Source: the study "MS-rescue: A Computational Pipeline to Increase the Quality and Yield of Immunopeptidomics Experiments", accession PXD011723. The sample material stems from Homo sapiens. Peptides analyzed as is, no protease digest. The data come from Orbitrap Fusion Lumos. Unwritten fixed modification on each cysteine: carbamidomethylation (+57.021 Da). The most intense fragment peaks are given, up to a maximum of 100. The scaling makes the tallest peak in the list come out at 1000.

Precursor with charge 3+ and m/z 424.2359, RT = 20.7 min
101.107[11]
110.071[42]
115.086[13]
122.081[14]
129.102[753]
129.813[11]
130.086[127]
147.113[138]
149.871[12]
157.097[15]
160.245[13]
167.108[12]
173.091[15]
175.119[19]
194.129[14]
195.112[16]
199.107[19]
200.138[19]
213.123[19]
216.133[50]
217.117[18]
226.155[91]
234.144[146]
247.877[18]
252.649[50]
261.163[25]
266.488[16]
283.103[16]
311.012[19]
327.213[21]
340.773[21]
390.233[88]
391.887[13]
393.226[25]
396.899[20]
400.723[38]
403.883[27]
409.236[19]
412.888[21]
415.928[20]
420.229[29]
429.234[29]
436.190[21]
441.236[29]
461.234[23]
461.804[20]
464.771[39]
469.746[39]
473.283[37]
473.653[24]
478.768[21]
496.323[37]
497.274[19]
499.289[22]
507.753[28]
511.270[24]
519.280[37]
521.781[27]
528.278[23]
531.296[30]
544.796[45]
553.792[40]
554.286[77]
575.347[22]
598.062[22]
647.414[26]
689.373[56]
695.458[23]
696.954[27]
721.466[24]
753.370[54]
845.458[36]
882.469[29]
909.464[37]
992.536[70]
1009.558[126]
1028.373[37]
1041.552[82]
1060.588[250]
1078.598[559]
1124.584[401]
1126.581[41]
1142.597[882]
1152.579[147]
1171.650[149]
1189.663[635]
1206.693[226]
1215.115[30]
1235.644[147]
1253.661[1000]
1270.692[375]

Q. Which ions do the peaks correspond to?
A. 147.11 is y1 | 234.14 is y2 | 167.11 is y3++ | 390.23 is y4 | 575.35 is y6 | 1041.55 is y9 | 1142.60 is y10 | 753.37 is b6 | 441.24 is b7++ | 469.75 is b8++ | 519.28 is b9++ | 1124.58 is b10 | 129.10 is y1-H2O | 130.09 is y1-NH3 | 216.13 is y2-H2O | 217.12 is y2-NH3 | 1078.60 is y10-CH4SO | 213.12 is b2-NH3 | 689.37 is b6-CH4SO | 461.23 is b8-NH3++ | 1060.59 is b10-CH4SO | 553.79 is b10-H2O++ | 554.29 is b10-NH3++ | 101.11 is a1 | 1270.69 is parent

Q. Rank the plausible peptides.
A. KTRYM(ox)GKGVSK [0.98]

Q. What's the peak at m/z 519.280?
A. m/z 519.280 corresponds to b9++, i.e. the first 9 residues (KTRYMGKGV), charge 2+.

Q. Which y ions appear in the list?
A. y1, y2, y3, y4, y6, y9 and y10.